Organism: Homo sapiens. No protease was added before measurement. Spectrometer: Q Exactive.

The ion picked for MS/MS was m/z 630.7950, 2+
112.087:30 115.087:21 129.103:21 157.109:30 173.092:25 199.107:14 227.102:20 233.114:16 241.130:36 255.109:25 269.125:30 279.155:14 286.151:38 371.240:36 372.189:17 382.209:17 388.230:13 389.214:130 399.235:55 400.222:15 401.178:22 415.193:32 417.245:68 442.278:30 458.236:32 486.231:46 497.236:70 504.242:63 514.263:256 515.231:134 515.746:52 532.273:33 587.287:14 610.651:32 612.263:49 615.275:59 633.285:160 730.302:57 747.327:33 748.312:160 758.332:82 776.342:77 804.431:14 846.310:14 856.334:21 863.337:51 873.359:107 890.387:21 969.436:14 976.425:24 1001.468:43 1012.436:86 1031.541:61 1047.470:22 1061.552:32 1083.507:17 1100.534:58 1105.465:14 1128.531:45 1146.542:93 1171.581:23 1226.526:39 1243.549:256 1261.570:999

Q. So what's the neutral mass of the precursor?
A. It is 1259.575 Da, since (m/z − 1.00728) × 2 gives that value.

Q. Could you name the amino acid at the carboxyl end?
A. Aspartate [D].

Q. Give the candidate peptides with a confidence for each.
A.
1. RELDNEDRVD (0.99)

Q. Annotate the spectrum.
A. 233.114 (y2), 389.214 (y3), 504.242 (y4), 633.285 (y5), 747.327 (y6), 286.151 (b2), 399.235 (b3), 514.263 (b4), 372.189 (y3-NH3), 486.231 (y4-H2O), 615.275 (y5-H2O), 730.302 (y6-NH3), 269.125 (b2-NH3), 382.209 (b3-NH3), 497.236 (b4-NH3), 371.240 (a3), 401.178 (int EDR), 112.087 (R-NH3 immonium)